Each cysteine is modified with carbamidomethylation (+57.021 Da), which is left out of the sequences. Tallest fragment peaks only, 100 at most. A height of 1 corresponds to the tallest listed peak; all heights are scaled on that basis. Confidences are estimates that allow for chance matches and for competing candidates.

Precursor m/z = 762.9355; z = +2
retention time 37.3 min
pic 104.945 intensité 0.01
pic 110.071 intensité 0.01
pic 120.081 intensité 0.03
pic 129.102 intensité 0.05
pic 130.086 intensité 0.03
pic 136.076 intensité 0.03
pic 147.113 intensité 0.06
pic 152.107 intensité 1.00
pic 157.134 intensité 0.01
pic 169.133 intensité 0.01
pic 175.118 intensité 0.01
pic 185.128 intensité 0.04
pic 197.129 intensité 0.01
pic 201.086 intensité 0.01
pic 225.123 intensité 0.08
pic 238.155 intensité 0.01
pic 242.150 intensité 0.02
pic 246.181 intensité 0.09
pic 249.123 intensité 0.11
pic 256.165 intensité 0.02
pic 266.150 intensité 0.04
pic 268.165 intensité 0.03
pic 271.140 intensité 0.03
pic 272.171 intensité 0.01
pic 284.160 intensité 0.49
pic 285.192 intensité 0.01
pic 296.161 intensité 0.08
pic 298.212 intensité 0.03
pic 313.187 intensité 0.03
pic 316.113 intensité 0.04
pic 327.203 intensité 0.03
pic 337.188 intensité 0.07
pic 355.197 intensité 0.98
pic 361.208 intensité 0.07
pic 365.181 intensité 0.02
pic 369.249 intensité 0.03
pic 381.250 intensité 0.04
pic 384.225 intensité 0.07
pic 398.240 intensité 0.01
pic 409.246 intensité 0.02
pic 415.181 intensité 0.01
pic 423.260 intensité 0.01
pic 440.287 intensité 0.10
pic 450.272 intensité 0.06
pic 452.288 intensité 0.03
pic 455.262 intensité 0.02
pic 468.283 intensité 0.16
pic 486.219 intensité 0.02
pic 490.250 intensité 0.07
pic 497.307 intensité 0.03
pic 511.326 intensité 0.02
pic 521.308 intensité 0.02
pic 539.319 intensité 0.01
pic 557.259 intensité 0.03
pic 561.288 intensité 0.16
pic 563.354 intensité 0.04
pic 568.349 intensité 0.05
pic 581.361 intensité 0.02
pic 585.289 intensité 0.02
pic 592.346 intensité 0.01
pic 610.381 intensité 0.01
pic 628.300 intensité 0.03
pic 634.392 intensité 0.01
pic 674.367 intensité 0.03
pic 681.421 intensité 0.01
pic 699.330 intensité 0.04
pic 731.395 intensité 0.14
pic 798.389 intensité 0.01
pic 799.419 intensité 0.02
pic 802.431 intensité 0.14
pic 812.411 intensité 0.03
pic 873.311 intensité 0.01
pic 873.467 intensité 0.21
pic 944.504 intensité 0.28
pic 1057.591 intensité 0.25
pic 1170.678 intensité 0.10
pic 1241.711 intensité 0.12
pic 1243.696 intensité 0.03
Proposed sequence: SK[+68.0262]AILAAAGIAEDVK, 99%
Chemical formula: C68H117N17O22
Theoretical neutral mass: 1523.8559 Da
Matched intensity: 67%
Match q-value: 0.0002
From protein: Small ribosomal subunit protein uS13 (rpsM, P0A7T1)
Protein positions: 30-44
Protein's organism: Escherichia coli
Measured neutral mass: 1523.856 Da
Order not fixed by the main ion series: S1-K2
Peak labels: y1+ = 147.11, y2+ = 246.18, y3+ = 361.21, y4+ = 490.25, y5+ = 561.29, y6+ = 674.37, y7+ = 731.40, y8+ = 802.43, y9+ = 873.47, y10+ = 944.50, y11+ = 1057.59, y12+ = 1170.68, y13+ = 1241.71, b2+ = 284.16, b3+ = 355.20, b4+ = 468.28, b5+ = 581.36, y1-H2O+ = 129.10, y1-NH3+ = 130.09, b2-H2O+ = 266.15, b3-H2O+ = 337.19, b4-H2O+ = 450.27, b5-H2O+ = 563.35, b6-H2O+ = 634.39, a2+ = 256.17, a3+ = 327.20, a4+ = 440.29, int AI-CO = 157.13, int AI = 185.13, int AE = 201.09, int AGI = 242.15, int K[+68.0262]A = 268.17, int AAAG = 271.14, int AIL = 298.21, int AAGI = 313.19, int AED = 316.11, int AILA = 369.25, int K[+68.0262]AI = 381.25, int AEDV = 415.18

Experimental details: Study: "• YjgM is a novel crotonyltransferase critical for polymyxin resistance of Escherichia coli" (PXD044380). Origin (species): Escherichia coli. Recorded for this sample: material: whole-cell protein; genotype: wild type; extract: crotonyl-lysine peptide enrichment. Peptides were generated by digestion with trypsin. Fragmentation was carried out by HCD, with Q Exactive as the instrument.